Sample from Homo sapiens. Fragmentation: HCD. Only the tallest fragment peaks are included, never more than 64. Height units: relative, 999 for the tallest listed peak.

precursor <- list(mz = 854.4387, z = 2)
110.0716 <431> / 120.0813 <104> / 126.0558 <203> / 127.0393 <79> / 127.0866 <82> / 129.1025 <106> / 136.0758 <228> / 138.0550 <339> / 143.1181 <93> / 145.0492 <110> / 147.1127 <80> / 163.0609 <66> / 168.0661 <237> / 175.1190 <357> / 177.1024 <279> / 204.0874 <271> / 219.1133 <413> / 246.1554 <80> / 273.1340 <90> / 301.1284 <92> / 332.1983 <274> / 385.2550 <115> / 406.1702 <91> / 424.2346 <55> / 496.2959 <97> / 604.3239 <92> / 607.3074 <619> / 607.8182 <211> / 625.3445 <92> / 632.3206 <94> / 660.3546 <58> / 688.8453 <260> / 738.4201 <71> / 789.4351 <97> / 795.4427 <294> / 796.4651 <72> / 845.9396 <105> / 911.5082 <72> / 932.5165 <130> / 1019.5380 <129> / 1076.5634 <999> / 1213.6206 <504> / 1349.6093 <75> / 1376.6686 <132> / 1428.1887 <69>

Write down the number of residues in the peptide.
Residues: 15.

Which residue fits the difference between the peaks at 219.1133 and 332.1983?
The gap comes to 113.0850. The residue that fits is leucine or isoleucine (L/I), residue mass 113.0841.

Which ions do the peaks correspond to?
1076.5634: y10
607.3074: y11^2
1213.6206: y11
110.0716: imm H
219.1133: b2
175.1190: y1
795.4427: y7
332.1983: b3
688.8453: y12^2
136.0758: imm Y
1376.6686: y12
932.5165: y8
1019.5380: y9
845.9396: precursor-17^2
120.0813: imm F
496.2959: y4
632.3206: b5
301.1284: int(YH)
625.3445: y5
604.3239: a5
273.1340: int(YH-28)
246.1554: y2
738.4201: y6

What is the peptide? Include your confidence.
FAIYHGSHGLEHIAR (99%)

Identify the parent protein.
Glycine dehydrogenase (decarboxylating), mitochondrial (GLDC, P23378), residues 395 to 409.

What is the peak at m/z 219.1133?
m/z 219.1133 is identified as b2, representing the first 2 residues (FA), charge 1+.